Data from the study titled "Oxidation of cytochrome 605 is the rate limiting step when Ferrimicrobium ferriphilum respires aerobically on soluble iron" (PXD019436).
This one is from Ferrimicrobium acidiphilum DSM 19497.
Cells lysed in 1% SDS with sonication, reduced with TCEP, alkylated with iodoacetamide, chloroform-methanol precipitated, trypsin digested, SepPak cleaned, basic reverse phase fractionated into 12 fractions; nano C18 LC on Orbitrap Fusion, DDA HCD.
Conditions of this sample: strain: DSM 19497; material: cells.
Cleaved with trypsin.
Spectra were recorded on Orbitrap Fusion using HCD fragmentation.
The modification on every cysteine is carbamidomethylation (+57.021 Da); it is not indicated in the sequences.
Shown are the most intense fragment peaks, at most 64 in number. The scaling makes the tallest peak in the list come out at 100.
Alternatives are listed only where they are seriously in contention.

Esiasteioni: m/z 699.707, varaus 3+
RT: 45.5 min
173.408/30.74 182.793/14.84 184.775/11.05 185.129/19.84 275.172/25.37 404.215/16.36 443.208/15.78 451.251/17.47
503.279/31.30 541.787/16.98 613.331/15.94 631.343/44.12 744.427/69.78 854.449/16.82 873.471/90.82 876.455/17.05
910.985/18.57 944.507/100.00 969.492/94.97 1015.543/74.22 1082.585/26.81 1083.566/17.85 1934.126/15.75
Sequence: LAAAGLDLEDLAAQ(+0.98)LQVEGAK
P(correct): 0.99
Close rivals: none
Theoretical neutral mass: 2096.1001 Da | Bond coverage: 10 of 20 | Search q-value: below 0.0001 | Taxon: Ferrimicrobium acidiphilum | Residues whose order the peaks leave open: L1-A2, A3-D10, G19-K21
Annotation: b2 (185.129), y3 (275.172), y4 (404.215), y5 (503.279), y6-H2O (613.331), y6 (631.343), y7 (744.427), y8 (873.471), y9 (944.507), b10 (969.492), y10 (1015.543), b11 (1082.585)